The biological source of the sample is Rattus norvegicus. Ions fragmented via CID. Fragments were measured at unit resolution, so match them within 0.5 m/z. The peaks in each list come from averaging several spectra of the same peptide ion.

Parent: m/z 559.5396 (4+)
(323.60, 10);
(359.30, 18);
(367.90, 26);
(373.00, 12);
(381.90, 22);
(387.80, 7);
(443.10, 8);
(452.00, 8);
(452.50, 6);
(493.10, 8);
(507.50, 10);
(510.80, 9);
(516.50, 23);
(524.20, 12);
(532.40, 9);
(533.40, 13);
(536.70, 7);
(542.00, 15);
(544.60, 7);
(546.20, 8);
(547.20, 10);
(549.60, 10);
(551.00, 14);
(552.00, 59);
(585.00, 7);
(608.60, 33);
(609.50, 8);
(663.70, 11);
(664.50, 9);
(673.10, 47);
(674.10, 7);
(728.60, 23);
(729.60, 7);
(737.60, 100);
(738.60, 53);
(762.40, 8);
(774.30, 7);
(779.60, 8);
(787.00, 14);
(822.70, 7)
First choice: Q(pyro)KHSQAVEELAEQLEQTKR (confidence 99%)
Elemental formula: C94H155N29O34 | Calculated mass: 2234.1291 Da | Protein match: Myosin-9 (Myh9, Q62812) | Position in protein: 1192-1210
Fragment annotation:
- b7++, 381.90
- y6++, 387.80
- y7++, 452.00
- b9++, 510.80
- y8++, 516.50
- y4, 532.40
- y9++, 552.00
- y10++, 608.60
- y11++, 673.10
- y12++, 737.60
- b7, 762.40
- y6, 774.30
- y13++, 787.00
- y14++, 822.70